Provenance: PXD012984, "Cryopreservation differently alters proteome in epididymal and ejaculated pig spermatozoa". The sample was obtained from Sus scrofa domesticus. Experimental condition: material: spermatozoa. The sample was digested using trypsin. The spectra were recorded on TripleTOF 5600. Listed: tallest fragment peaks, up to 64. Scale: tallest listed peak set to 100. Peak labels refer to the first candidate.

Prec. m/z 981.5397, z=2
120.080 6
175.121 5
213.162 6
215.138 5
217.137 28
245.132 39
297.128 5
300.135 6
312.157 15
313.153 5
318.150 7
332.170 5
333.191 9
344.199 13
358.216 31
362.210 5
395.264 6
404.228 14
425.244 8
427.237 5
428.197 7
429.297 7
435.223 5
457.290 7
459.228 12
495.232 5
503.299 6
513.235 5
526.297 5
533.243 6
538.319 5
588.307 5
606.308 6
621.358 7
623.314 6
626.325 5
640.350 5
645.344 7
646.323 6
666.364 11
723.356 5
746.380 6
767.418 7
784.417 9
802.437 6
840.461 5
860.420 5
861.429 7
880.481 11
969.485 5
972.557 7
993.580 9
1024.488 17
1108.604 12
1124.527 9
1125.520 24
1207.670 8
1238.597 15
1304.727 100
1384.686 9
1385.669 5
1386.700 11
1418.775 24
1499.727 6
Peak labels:
y2 +WK 333.19
y3 +A 404.23
y4 +V 503.30
y5 +Y 666.36
y6 +T 767.42
y7 +L 880.48
y8 +I 993.58
y9 +D 1108.60
y10 +V 1207.67
y11 +P 1304.73
y12 +N 1418.78
b2 +ML 245.13
b3 +I 358.22
b4 +V 457.29
b5-H2O 526.30
b6-H2O 640.35
a2 217.14
IV internal 213.16
LT internal 215.14
PVD internal 312.16
TYVA internal 435.22
Call: MLIVSNPVDILTYVAWK
Confidence in the match: confident
Other possibilities: n/a
Modified residues: none; Theoretical neutral mass: 1961.0696 Da; Bonds covered: 14 of 16; Protein match: L-lactate dehydrogenase C chain (LDHC, Q9TSX5); Location: 133-149; Taxon: Sus scrofa; Precursor neutral mass: 1961.065 Da; Order not shown by the fragments: M1-L2, W16-K17